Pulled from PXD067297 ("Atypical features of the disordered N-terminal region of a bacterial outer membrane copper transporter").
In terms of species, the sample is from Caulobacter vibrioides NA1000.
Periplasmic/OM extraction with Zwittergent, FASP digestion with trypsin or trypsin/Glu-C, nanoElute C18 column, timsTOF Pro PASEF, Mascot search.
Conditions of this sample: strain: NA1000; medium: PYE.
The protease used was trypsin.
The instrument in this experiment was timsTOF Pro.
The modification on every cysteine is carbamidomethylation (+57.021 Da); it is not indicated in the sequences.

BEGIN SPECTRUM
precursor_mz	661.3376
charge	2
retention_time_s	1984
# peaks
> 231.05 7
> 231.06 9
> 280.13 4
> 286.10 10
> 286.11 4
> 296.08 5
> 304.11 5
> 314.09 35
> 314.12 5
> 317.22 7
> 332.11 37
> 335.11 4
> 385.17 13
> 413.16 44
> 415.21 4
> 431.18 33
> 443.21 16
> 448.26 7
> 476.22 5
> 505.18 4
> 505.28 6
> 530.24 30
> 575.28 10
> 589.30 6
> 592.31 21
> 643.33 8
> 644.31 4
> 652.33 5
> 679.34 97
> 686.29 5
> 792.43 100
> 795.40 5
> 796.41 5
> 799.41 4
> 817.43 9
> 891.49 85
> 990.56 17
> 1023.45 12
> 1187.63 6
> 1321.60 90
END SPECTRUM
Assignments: [(317.22, "y3 +IGK"), (448.26, "y4 +M"), (505.28, "y5 +G"), (592.31, "y6 +S"), (679.34, "y7 +S"), (792.43, "y8 +L"), (891.49, "y9 +V"), (990.56, "y10 +V"), (231.06, "b2 +N(deam)D"), (332.11, "b3 +T"), (431.18, "b4 +V"), (530.24, "b5 +V"), (643.33, "b6 +L"), (575.28, "y6-17"), (314.09, "b3-18"), (413.16, "b4-18"), (304.11, "a3"), (652.33, "prec-18(2+)"), (415.21, "int. DTVV")]
What it could be:
1) N(deam)DTVVLSSGMIGK 0.98
Formula: C55H96N14O21S; Calculated mass: 1320.6595 Da; Error: +0.9 ppm; Source protein: Sec translocon accessory complex subunit YajC (CCNA_02071, A0A0H3CB17); Position in protein: 48-60; Taxon: Caulobacter vibrioides; Residues whose order the peaks leave open: N1-D2, I11-K13